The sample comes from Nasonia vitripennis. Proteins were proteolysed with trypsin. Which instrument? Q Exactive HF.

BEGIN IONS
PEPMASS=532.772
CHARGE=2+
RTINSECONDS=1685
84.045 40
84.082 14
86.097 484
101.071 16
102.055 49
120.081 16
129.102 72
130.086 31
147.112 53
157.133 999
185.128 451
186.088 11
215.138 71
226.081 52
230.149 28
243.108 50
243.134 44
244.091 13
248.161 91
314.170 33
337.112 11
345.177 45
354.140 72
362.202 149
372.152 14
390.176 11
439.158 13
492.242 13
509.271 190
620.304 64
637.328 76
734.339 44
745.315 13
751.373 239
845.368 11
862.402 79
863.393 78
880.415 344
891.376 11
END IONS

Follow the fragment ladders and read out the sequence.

Precursor m/z = 532.772, charge = 2+, neutral mass = 1063.529 Da.

From a start of water plus a proton (19.018), the y ions read from the C-terminal end:
y1 147.112: +128.094 = K
y2 248.161: +101.049 = T
y3 362.202: +114.041 = N
y4 509.271: +147.069 = F
y5 637.328: +128.057 = Q
y6 751.373: +114.045 = N
y7 880.415: +129.042 = E
MH+ - last y ion: 184.12 = possibly A + L/I (order not shown)

The b series goes from the N-terminus, and its starting value is a proton (1.007):
b2 185.128: +184.121 = possibly A + L/I (order not shown)
b3 314.170: +129.042 = E

What the steps support is <gap 184.121>ENQFNTK; they leave the rest open.

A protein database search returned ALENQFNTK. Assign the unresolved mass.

184.121: AL, 184.121 by calculation
Calculated mass 1063.530 Da; observed 1063.529 Da.

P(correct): 99%
Fragment assignments:
84.045,immonium E-H2O
84.082,immonium K-NH3
86.097,immonium L/I
101.071,immonium Q
102.055,immonium E
120.081,immonium F
129.102,y1-H2O
130.086,y1-NH3
147.112,y1
157.133,a2
185.128,b2
215.138,internal LE-CO
226.081,internal EN-H2O
230.149,y2-H2O
243.108,internal NQ
243.134,internal LE
244.091,internal EN
248.161,y2
314.170,b3
345.177,y3-NH3
354.140,internal ENQ-H2O
362.202,y3
372.152,internal ENQ
390.176,internal NQF
492.242,y4-NH3
509.271,y4
620.304,y5-NH3
637.328,y5
734.339,y6-NH3
751.373,y6
862.402,y7-H2O
863.393,y7-NH3
880.415,y7